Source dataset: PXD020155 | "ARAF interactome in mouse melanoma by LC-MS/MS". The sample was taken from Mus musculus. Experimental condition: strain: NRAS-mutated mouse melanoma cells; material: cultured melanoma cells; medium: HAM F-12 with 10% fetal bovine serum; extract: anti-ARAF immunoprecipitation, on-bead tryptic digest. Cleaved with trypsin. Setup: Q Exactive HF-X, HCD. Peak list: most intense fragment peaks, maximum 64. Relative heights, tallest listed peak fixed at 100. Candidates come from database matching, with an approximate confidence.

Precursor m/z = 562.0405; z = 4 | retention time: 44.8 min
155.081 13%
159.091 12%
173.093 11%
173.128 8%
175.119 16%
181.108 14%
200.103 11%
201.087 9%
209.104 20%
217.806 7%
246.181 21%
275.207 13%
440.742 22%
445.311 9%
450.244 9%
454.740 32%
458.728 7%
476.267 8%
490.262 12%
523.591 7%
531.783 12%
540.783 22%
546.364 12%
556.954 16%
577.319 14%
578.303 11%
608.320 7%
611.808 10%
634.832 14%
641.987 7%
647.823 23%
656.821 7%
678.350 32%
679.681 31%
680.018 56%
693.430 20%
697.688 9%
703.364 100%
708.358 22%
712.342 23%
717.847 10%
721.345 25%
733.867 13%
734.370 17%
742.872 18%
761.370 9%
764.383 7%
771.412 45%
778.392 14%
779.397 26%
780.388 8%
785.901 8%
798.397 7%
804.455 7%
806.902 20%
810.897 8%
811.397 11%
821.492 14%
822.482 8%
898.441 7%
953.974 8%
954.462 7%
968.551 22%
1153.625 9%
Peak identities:
- y1 +R, 175.12
- y3 +FQ, 450.24
- y4 +Q, 578.30
- y5 +W, 764.38
- y9(2+), 611.81
- y11(2+) +PD, 717.85
- y12(2+) +S, 761.37
- y13(2+) +V, 810.90
- y15(3+) +FR, 641.99
- y16(3+) +I, 679.68
- y17(3+) +A, 703.36
- b2 +HA, 209.10
- b15(2+), 898.44
- y15-17(2+), 953.97
- a2, 181.11
- Imm-W, 159.09
- y16(3+) isotope, 680.02
- y13(2+) isotope, 811.40
Top hit: HAIFRVSPDRQSSWQFQR
Conf.: very strong
Modified residues: none | Calculated monoisotopic mass: 2244.1301 Da | Explained intensity: 33% | Protein: Filamin A-interacting protein 1-like (Filip1l, Q6P6L0) | Species: Mus musculus